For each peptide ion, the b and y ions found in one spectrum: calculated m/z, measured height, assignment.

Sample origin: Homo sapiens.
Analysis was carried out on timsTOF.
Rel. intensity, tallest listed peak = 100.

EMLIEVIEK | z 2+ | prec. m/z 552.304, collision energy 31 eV
261.090	82	b2
276.155	58	y2
374.174	60	b3
389.239	42	y3
488.308	39	y4
616.301	23	b5
617.350	100	y5
730.435	82	y6
843.519	70	y7
974.559	13	y8

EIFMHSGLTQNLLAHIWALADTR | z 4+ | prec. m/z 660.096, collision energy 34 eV
390.202	44	b3
541.791	67	y9 2+
575.315	29	y5
577.309	42	y10 2+
633.851	43	y11 2+
646.352	27	y6
745.334	46	b6
747.415	39	y13 2+
802.355	38	b7
811.444	44	y14 2+
832.431	12	y7
861.968	100	y15 2+
945.515	51	y8
1082.574	39	y9

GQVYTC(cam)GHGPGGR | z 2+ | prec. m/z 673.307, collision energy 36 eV
448.219	63	b4
549.267	100	b5
580.295	51	y6
637.316	42	y7
797.347	42	y8
898.395	56	y9
1061.458	31	y10

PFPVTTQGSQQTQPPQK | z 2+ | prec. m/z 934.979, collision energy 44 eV
245.128	19	b2
342.181	49	b3
372.224	40	y3
441.250	38	b4
469.277	100	y4
542.297	24	b5
597.336	25	y5
643.345	43	b6
698.383	5	y6
771.404	22	b7
826.442	34	y7
828.425	33	b8
915.457	12	b9
954.500	14	y8
1041.532	33	y9
1098.554	34	y10
1171.574	25	b11
1226.612	15	y11
1327.660	26	y12
1400.680	5	b13
1428.708	5	y13

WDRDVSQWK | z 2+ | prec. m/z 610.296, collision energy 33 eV
333.192	66	y2
458.215	55	b3
461.251	100	y3
548.283	42	y4
573.242	44	b4
647.351	60	y5
672.310	52	b5
759.342	51	b6
762.378	52	y6
887.401	67	b7
1073.480	35	b8

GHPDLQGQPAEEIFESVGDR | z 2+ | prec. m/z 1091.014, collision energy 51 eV
347.167	72	y3
407.167	83	b4
520.251	80	b5
533.268	88	y5
648.310	100	b6
662.310	11	y6
705.331	37	b7
809.379	53	y7
833.390	80	b8
1051.505	24	y9
1348.638	47	y12
1372.649	65	b13

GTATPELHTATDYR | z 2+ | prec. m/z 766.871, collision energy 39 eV
338.182	76	y2
557.257	91	b6
863.401	100	y7
908.447	68	b9
976.485	72	y8
1202.580	95	y10

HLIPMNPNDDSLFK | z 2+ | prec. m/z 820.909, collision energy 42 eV
364.234	85	b3
494.297	58	y4
609.324	58	y5
935.447	100	y8
1049.490	23	y9
1147.520	21	b10
1180.530	57	y10
1234.552	43	b11
1277.583	40	y11

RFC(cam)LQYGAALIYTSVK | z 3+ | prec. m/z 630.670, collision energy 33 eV
246.181	77	y2
434.261	68	y4
464.207	30	b3
498.740	100	b8 2+
577.292	80	b4
597.324	54	y5
705.350	35	b5
710.408	95	y6
872.448	50	b15 2+
894.529	61	y8
925.435	34	b7
996.472	83	b8
1022.588	43	y10

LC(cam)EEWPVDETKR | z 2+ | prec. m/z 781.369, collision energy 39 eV
274.122	60	b2
303.214	43	y2
403.165	46	b3
404.262	35	y3
532.207	62	b4
533.304	40	y4
648.331	52	y5
718.286	100	b5
747.400	37	y6
815.339	31	b6
844.452	46	y7
1029.435	40	b8
1030.532	19	y8
1159.574	48	y9
1288.617	35	y10

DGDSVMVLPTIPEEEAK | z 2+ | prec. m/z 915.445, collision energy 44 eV
288.083	22	b3
347.193	13	y3
375.115	25	b4
474.183	30	b5
476.235	18	y4
605.224	42	b6
702.330	89	y6
704.292	46	b7
815.415	16	y7
817.376	23	b8
916.462	12	y8
1013.515	100	y9
1015.477	20	b10
1126.599	51	y10
1225.613	20	b12
1225.667	27	y11
1356.708	2	y12

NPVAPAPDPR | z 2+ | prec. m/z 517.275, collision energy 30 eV
272.172	40	y2
311.171	35	b3
382.208	77	b4
479.261	23	b5
550.298	17	b6
555.289	16	y5
652.341	61	y6
723.378	100	y7
822.447	16	y8

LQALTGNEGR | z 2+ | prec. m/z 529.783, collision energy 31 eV
232.140	8	y2
242.150	6	b2
313.187	10	b3
361.183	9	y3
426.271	5	b4
475.226	5	y4
532.247	40	y5
633.295	58	y6
746.379	28	y7
817.416	100	y8
945.475	7	y9